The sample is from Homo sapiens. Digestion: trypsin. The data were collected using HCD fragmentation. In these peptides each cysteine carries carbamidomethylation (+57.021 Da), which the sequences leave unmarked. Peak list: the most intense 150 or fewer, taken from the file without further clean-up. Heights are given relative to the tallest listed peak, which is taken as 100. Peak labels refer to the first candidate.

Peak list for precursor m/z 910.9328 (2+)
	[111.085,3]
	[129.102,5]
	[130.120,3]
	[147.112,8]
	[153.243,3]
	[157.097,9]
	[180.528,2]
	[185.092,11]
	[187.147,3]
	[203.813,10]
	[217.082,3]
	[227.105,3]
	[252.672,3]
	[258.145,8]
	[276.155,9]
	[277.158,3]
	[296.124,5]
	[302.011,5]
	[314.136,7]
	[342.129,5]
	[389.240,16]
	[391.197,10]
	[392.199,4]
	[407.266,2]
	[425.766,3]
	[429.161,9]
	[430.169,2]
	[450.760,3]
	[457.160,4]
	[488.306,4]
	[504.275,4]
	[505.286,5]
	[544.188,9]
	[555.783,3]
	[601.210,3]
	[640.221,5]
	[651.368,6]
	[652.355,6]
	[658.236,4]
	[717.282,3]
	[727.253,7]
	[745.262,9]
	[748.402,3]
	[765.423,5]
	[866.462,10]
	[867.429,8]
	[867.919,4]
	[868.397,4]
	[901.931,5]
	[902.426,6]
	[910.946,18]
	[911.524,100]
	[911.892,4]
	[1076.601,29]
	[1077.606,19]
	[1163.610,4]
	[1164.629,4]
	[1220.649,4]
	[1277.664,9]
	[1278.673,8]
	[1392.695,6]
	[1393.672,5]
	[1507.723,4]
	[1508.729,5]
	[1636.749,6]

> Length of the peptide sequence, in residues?
Residue count: 17.

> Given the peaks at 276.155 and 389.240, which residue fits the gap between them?
Observed difference: 113.085. Matching residue: leucine or isoleucine (L/I). Residue mass: 113.084.

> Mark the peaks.
1076.60 y9, 1077.61 y9 isotope, 389.24 y3, 185.09 b2, 866.46 y7, 745.26 b8, 157.10 a2, 1277.66 y12, 276.16 y2, 429.16 b4, 544.19 b5, 258.15 y2-H2O, 1278.67 y12 isotope, 147.11 y1, 314.14 b3, 727.25 b8-H2O, 902.43 prec-NH3++, 1392.70 y13, 1636.75 y15, 651.37 y5, 765.42 y6, 129.10 y1-H2O, 296.12 b3-H2O, 901.93 prec-H2O++, 640.22 b7-H2O, 1508.73 y14 isotope, 342.13 internal PED, 488.31 y4, 1163.61 y10, 1507.72 y14, 1220.65 y11, 658.24 b7, 277.16 y2 isotope, 601.21 b6

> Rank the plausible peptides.
* SPEDDGGSPITNYVIEK - 99%

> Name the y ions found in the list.
y1, y2, y3, y4, y5, y6, y7, y9, y10, y11, y12, y13, y14 and y15.

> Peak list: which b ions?
b2, b3, b4, b5, b6, b7 and b8.

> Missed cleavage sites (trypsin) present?
Zero.

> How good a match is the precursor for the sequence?
Computed m/z 910.9311, giving +1.9 ppm error.